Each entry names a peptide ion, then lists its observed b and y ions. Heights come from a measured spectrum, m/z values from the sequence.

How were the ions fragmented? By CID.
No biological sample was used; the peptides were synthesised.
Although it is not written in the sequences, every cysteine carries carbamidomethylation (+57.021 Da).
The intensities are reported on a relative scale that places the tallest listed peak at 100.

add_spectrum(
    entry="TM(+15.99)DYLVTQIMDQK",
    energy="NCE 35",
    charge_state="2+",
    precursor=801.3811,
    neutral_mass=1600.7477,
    mz_values=[249.09,275.17,364.12,390.20,432.22,521.24,527.18,538.29,619.83,634.32,640.26,677.34,739.33,750.86,762.38,840.38,863.43,962.50,968.44,1075.58,1081.52,1212.56,1238.64,1327.59,1353.67,1455.65],
    intensity_values=[5,14,9,27,2,61,20,11,5,27,32,9,64,7,30,18,100,68,18,39,25,30,16,18,32,9],
    assignment=["b2","y2","b3","y3","y7++","y4","b4","y9++","y10++","y5","b5","y11++","b6","y12++","y6","b7","y7","y8","b8","y9","b9","b10","y10","b11","y11","b12"]
)

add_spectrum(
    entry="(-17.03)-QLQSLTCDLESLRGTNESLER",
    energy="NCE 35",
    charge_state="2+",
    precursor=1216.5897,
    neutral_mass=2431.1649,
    mz_values=[353.18,440.21,504.28,553.30,587.81,631.33,633.32,654.35,695.85,747.36,752.39,792.89,809.91,848.41,889.92,905.43,929.40,940.44,996.99,1040.50,1042.49,1061.53,1104.53,1171.53,1174.62,1261.65,1503.78,1527.75,1584.77,1685.82,1799.86,1928.90],
    intensity_values=[1,2,12,2,1,18,2,5,1,3,100,1,4,3,2,23,1,3,2,5,1,1,2,6,2,6,2,8,2,1,2,9],
    assignment=["b3","b4","y4","b5","y10++","y11++","y5","b6","y12++","y6","y13++","b14++","y14++","y7","y15++","y8","b8","y16++","y17++","y18++","b9","y9","y19++","b10","y10","y11","y13","b13","b14","b15","b16","b17"]
)

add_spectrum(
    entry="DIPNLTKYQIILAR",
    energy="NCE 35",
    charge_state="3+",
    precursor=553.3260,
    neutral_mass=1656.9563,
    mz_values=[229.12,246.16,293.21,359.24,438.77,440.21,472.32,473.26,537.28,585.41,593.83,650.37,666.90,706.91,713.47,715.43,782.44],
    intensity_values=[13,2,1,8,7,2,20,5,8,13,8,7,2,7,2,100,1],
    assignment=["b2","y2","y5++","y3","y7++","b4","y4","b8++","b9++","y5","b10++","b11++","y11++","b12++","y6","y12++","b7"]
)